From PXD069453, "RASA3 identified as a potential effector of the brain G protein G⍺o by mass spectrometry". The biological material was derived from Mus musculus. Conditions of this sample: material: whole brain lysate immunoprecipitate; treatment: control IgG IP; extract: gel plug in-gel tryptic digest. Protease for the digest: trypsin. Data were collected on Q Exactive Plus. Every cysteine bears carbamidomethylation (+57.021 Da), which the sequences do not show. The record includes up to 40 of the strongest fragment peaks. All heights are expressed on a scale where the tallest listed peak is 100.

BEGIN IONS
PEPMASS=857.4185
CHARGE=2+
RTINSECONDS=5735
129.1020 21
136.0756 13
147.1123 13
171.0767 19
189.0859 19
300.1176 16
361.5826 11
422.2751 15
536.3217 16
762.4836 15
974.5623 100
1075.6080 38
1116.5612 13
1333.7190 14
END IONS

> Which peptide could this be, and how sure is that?
* STESSM[Oxidation]TPDLLNFKK (secure)

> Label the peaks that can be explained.
129.1020 [y1-H2O], 147.1123 [y1], 171.0767 [b2-H2O], 189.0859 [b2], 300.1176 [b3-H2O], 422.2751 [y3], 536.3217 [y4], 762.4836 [y6], 974.5623 [y8], 1075.6080 [y9]

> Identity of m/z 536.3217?
The ion y4 gives the peak at m/z 536.3217; it corresponds to the last 4 residues (NFKK), charge 1+.

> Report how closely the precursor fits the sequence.
Computed m/z 857.4218, giving -3.9 ppm error.

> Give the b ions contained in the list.
b2.